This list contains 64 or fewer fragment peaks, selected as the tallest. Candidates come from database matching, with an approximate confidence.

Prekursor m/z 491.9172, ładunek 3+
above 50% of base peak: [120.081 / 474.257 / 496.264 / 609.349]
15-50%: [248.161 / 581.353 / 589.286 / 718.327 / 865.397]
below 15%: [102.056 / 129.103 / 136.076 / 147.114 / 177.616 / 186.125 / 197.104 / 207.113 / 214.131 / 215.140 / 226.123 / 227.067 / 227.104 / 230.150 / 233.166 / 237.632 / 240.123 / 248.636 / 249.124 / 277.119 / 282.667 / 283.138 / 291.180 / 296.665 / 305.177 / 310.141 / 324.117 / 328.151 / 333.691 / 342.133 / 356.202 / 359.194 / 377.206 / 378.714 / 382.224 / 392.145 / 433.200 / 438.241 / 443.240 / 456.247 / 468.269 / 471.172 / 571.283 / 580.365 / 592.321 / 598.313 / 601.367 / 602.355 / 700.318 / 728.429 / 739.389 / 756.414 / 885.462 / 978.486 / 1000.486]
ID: GRPANIFEDPETK
Estimated confidence: 0.99
Formula: C64H100N18O22
Theoretical neutral mass: 1472.7260 Da
Error: +2.6 ppm
Taxon: Methanococcus maripaludis
Observed mass: 1472.730 Da
Stretches of unproven order: G1-R2, P3-A4
Matched peaks: 147.114 (y1 +K); 248.161 (y2 +T); 377.206 (y3 +E); 474.257 (y4 +P); 237.632 (y4^2); 589.286 (y5 +D); 718.327 (y6 +E); 865.397 (y7 +F); 433.200 (y7^2); 978.486 (y8 +I); 214.131 (b2 +GR); 382.224 (b4 +PA); 496.264 (b5 +N); 248.636 (b5^2); 609.349 (b6 +I); 305.177 (b6^2); 756.414 (b7 +F); 378.714 (b7^2); 885.462 (b8 +E); 443.240 (b8^2); 1000.486 (b9 +D); 129.103 (y1-18); 230.150 (y2-18); 359.194 (y3-18); 456.247 (y4-18); 571.283 (y5-18); 700.318 (y6-18); 197.104 (b2-17); 240.123 (b5-17^2); 592.321 (b6-17); 296.665 (b6-17^2); 739.389 (b7-17); 468.269 (a5); 581.353 (a6); 227.104 (internal PE); 249.124 (internal FE-28); 277.119 (internal FE); 310.141 (internal PET-18); 328.151 (internal PET); 342.133 (internal EDP); 392.145 (internal FED); 471.172 (internal EDPE); 102.056 (imm(E)); 120.081 (imm(F))

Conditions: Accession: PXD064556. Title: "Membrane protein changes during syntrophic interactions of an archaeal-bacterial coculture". Species in the dataset: Nitratidesulfovibrio vulgaris str. Hildenborough and Methanococcus maripaludis S2. Conditions of this sample: treatment: monoculture; material: whole cells; medium: CCMA medium, anaerobic, 37 °C; time: stationary phase. Digested with trypsin. Note that the data were acquired on Orbitrap Exploris 480 with HCD fragmentation.